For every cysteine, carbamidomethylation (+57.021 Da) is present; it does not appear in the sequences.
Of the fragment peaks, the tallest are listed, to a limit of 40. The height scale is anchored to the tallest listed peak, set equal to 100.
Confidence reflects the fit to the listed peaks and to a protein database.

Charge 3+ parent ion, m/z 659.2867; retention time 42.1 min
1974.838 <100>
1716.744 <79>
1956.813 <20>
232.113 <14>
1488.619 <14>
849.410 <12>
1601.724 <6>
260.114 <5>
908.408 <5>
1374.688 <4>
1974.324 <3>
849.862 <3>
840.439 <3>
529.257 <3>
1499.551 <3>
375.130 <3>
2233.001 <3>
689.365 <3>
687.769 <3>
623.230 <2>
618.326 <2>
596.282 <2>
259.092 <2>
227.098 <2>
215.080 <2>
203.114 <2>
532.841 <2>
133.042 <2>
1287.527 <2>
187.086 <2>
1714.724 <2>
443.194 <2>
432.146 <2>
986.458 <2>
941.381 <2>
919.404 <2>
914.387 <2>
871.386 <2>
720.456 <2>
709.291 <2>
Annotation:
1716.744	y15
232.113	a2
1488.619	y13
849.410	y7
1601.724	y14
908.408	y16(2+)
849.862	y15-H2O(2+)
529.257	y9(2+)
375.130	b3
689.365	y6
133.042	a1
986.458	y8
Call: CVDLNSDDAHCGLCALR
Estimated confidence: secure, 99%
Other candidates: none close
Theoretical neutral mass: 1974.8346 Da; Error: +1.8 ppm; Share of listed intensity explained: 44%; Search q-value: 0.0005

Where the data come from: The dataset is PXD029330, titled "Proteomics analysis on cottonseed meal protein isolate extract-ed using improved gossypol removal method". The sample was sourced from Gossypium hirsutum. The study developed an alkaline extraction with an acidified ethanol gossypol-removal step to make a cottonseed meal protein isolate fit for human food. Label-free shotgun proteomics compared the isolate before and after gossypol removal, with three biological replicates each. Digestibility fractions from an in vitro pepsin and trypsin/chymotrypsin assay were also profiled. Sample details: material: cottonseed meal protein isolate; treatment: gossypol removal (phosphoric acid in ethanol). Digestion enzyme: trypsin. Instrument: TripleTOF 6600.